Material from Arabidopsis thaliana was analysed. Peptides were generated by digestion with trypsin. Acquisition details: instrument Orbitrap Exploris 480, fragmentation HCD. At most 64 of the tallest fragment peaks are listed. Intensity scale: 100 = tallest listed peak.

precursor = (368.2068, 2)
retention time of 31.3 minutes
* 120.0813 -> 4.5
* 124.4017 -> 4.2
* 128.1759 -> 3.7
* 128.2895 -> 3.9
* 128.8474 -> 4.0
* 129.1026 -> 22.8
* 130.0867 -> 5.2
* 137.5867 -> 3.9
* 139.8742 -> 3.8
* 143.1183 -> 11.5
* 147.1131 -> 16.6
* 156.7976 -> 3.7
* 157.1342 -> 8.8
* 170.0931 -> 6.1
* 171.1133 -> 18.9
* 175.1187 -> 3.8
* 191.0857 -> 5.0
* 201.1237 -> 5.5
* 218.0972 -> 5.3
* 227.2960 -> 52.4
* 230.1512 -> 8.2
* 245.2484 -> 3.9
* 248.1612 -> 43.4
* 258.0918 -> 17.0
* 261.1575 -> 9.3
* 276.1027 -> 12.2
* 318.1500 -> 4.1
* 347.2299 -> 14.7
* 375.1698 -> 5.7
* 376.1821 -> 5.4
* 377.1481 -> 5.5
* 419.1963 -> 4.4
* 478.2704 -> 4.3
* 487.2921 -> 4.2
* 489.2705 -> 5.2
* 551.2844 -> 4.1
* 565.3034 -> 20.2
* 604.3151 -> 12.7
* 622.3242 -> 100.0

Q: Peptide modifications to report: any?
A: No modifications to list.

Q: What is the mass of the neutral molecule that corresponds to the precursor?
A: 734.399 Da; that is (m/z − 1.00728) times 2.

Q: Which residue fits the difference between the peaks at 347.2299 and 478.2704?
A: The step is 131.0405; methionine (M) has residue mass 131.0405 and matches it.

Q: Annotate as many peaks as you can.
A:
129.1026	y1-H2O
130.0867	y1-NH3
143.1183	a2
147.1131	y1
171.1133	b2
201.1237	int. VT
230.1512	a3
248.1612	y2
258.0918	int. GSM-H2O
276.1027	int. GSM
318.1500	int. SMV
347.2299	y3
375.1698	int. GSMV
419.1963	int. SMVT
478.2704	y4
565.3034	y5
604.3151	y6-H2O
622.3242	y6

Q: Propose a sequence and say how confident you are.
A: LGSMVTK [firm]

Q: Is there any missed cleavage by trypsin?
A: Zero.

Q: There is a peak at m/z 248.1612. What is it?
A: The ion at m/z 248.1612 is y2, corresponding to the last 2 residues (TK), charge 1+.

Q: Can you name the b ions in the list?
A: b2.